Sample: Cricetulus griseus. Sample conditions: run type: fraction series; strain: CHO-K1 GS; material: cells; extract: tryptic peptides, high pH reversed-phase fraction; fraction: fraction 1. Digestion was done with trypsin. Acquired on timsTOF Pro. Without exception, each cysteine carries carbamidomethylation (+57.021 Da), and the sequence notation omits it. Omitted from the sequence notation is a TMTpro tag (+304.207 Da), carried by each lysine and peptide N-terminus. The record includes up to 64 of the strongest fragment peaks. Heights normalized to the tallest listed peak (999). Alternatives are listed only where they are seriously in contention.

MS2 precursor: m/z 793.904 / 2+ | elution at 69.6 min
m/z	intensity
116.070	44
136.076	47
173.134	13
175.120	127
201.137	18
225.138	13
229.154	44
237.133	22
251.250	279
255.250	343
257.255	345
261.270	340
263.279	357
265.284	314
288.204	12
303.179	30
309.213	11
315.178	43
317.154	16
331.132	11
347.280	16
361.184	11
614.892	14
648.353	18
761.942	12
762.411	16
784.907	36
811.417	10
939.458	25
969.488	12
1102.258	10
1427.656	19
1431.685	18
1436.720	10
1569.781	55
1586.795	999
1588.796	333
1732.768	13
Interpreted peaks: {"175.120": "y1 +R", "303.179": "y2 +Q", "939.458": "y8", "648.353": "b3 +EVD", "811.417": "b4 +Y", "969.488": "b6 +SA", "784.907": "precursor-H2O²⁺", "1586.795": "precursor", "136.076": "imm. Y"}
Proposed peptide: EVDYSATVDQR - moderate
Neutral mass: 1585.793 Da